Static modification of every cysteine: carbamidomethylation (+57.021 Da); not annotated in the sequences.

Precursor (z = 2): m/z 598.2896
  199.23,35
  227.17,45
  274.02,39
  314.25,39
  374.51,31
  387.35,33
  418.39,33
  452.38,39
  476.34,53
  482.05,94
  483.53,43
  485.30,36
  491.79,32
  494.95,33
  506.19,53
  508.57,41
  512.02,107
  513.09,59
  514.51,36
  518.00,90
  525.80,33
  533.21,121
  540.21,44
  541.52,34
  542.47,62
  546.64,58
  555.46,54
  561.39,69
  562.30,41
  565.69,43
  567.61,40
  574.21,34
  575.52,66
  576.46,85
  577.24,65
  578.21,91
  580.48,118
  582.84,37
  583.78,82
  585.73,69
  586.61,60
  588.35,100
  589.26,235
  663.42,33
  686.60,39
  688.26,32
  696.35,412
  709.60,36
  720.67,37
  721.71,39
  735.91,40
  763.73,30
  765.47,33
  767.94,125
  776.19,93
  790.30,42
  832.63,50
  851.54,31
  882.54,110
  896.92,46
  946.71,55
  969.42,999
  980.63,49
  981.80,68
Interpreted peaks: 418.39 [y3 +NER], 533.21 [y4 +D], 696.35 [y5 +Y], 882.54 [y6 +W], 969.42 [y7 +S], 227.17 [b2 +LI], 314.25 [b3 +S], 663.42 [b5 +WY], 199.23 [a2], 589.26 [precursor-H2O++]
Suggested sequence: LISWYDNER - confident
Precursor error: -1.9 ppm
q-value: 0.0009
Order not fixed by the main ion series: N7-R9

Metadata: The study examines how salt (NaCl) concentration in the growth medium affects squalene metabolism in the thraustochytrid Thraustochytrium sp. ATCC 26185. Cells grown at 0 and 5 g/L NaCl were harvested at the point of highest specific squalene productivity and compared by fractionated proteomics. Proteins were digested with trypsin. Note that fragmentation was by CID. Fragment masses are of low resolution, good to about 0.5 m/z.